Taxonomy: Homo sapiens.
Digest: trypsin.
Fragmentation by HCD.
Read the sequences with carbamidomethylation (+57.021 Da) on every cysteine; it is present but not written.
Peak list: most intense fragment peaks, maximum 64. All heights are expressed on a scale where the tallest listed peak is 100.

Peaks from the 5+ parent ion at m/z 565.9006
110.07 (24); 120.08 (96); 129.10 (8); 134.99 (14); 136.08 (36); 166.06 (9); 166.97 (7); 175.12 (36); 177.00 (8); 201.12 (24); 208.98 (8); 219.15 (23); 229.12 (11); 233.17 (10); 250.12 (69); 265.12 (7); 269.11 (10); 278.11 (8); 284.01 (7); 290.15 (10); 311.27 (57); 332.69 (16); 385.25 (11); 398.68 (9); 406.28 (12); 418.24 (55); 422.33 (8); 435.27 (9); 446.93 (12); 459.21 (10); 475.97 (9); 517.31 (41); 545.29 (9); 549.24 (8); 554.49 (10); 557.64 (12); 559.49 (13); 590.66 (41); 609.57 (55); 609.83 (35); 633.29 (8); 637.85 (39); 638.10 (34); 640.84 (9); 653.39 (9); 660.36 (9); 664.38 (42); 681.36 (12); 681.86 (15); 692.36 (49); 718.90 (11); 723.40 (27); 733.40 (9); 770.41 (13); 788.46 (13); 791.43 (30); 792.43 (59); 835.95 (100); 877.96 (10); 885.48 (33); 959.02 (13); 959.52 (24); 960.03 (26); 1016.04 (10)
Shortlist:
  NYIHMHLFVSFMLRATSIFVKDR 0.99
Modified residues: none
Formula: C131H201N35O31S2
Precursor error: -0.1 ppm
Bonds covered: 13 of 22
Source protein: Parathyroid hormone 2 receptor (PTH2R, P49190)
Residues: 177-199
Protein's organism: Homo sapiens
Neutral mass: 2824.467 Da
Order not shown by the fragments: N1-Y2, I3-H6, L13-I18
Peaks accounted for: 835.95 -> y14^2, 120.08 -> immonium F, 250.12 -> a2, 792.43 -> y13^2, 418.24 -> y3, 664.38 -> y5, 590.66 -> y15^3, 517.31 -> y4, 175.12 -> y1, 136.08 -> immonium Y, 885.48 -> y15^2, 959.52 -> y16^2 iso1, 110.07 -> immonium H, 201.12 -> internal-SI, 332.69 -> y5^2, 959.02 -> y16^2, 557.64 -> y14^3, 718.90 -> y12^2, 269.11 -> internal-HM, 290.15 -> y2, 398.68 -> b6^2, 653.39 -> y11^2, 278.11 -> b2